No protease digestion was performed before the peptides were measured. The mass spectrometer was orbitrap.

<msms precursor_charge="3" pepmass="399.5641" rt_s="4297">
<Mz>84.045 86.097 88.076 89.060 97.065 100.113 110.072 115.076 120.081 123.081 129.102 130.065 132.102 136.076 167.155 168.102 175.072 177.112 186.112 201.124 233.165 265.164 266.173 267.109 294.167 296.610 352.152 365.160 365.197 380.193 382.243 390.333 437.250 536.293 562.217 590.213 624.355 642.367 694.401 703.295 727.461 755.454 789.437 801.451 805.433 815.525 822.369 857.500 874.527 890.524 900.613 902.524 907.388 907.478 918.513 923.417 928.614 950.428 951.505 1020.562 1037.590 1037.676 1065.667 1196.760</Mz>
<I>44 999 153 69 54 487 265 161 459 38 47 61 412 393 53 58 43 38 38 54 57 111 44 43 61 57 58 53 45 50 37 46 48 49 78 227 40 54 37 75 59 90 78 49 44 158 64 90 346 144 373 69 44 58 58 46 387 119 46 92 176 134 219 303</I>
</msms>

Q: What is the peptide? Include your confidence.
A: TRQKQLFYL - 0.95

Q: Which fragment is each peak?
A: 86.097 -> Imm-L/I | 120.081 -> Imm-F | 132.102 -> y1 | 136.076 -> Imm-Y | 874.527 -> a7 | 755.454 -> b6 | 902.524 -> b7 | 727.461 -> a6 | 642.367 -> b5 | 84.045 -> Imm-Q-NH3 | 624.355 -> b5-H2O

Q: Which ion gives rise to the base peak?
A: Identity of m/z 86.097: Imm-L/I - the immonium ion of leucine or isoleucine.